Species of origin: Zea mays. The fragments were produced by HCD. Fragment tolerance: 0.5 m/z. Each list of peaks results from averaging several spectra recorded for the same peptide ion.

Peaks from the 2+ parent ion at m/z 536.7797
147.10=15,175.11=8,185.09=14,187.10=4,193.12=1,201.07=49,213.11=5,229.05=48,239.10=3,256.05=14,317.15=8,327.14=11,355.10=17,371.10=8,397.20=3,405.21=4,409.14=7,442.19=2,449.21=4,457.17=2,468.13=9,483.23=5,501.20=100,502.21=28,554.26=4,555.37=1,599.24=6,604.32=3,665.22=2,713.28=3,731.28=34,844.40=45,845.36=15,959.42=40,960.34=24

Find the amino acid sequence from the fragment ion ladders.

For the precursor at m/z 536.7797 in charge state 2+, the neutral mass is 1071.545 Da.

Stepping through the y ions from the C-terminus, beginning from water plus a proton (19.018):
y1 147.10: +128.08 = K/Q
y3 317.15: +170.05 = a gap that may be A + V, or G + L/I (this step gives no order)
y5 501.20: +184.05 = a gap that may be A + L/I, or P + S (this step gives no order)
y7 731.28: +230.08 = a gap that may be D + D, or E + T, or M + V (this step gives no order)
y8 844.40: +113.12 = L/I
y9 959.42: +115.02 = D
Whole peptide (MH+) minus the last y ion: 113.13 = L/I

Series: b; read from: N-terminus; start: a proton (1.007):
b2 229.05: +228.04 = a gap that may be D + L/I, or E + V, or M + P, or N + N (this step gives no order)
b4 457.17: +228.12 = a gap that may be D + L/I, or E + V, or M + P, or N + N (this step gives no order)

Across the two ladders, b 457.17 to the complement of y 731.28: 114.89 = D
Across the two ladders, b 457.17 to the complement of y 501.20: 115.19 = D

That gives LDLDD[gap 184.05][gap 170.05](K/Q); these steps do not settle the rest. I and L are not distinguished.

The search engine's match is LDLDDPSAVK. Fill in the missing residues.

184.05 Da is PS, whose residues add up to 184.085.
170.05 Da is AV, whose residues add up to 170.106.
Calculated mass 1071.545 Da; observed 1071.545 Da.

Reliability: confident
Ions assigned: y1 147.10, a2 201.07, b2 229.05, y3 317.15, b4 457.17, y5-H2O 483.23, y5 501.20, y5 M+1 502.21, b5-H2O 554.26, b5-H2O M+1 555.37, y6-NH3 599.24, y7-H2O 713.28, y7 731.28, y8 844.40, y8 M+1 845.36, y9 959.42, y9 M+1 960.34